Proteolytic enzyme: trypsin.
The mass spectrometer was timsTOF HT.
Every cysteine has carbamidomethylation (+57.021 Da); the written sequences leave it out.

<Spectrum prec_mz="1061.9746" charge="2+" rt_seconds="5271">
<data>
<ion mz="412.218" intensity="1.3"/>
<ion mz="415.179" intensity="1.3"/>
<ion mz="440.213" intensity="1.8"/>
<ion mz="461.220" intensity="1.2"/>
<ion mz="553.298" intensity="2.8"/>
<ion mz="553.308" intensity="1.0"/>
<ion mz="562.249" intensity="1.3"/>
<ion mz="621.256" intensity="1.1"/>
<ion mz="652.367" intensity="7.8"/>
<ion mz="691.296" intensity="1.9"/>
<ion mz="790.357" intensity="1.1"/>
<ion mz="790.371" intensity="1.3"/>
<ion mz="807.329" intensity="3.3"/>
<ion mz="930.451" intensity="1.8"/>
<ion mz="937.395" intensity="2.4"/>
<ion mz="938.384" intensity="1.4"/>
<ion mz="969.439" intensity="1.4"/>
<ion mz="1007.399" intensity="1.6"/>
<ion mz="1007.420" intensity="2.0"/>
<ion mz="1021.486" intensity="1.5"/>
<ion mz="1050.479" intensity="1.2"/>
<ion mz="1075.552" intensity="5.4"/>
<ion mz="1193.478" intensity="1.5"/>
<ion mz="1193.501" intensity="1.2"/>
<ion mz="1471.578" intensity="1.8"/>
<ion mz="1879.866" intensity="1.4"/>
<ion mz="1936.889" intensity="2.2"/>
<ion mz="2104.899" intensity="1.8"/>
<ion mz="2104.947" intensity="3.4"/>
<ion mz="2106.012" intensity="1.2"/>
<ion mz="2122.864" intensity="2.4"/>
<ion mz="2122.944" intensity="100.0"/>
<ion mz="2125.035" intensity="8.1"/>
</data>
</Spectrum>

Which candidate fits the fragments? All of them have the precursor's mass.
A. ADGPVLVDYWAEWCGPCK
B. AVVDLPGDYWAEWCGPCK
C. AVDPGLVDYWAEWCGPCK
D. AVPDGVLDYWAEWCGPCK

Choice A (ADGPVLVDYWAEWCGPCK). Matching the b and y ions to the spectrum gives 12 for A, 8 for B, 10 for C and 9 for D.

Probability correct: 99%
Ions assigned:
412.218  a5
440.213  b5
461.220  y4
553.298  b6
621.256  y5
652.367  b7
807.329  y6
930.451  b9
1007.399  y8
1193.478  y9
1471.578  y11
1879.866  y15
1936.889  y16
2122.944  precursor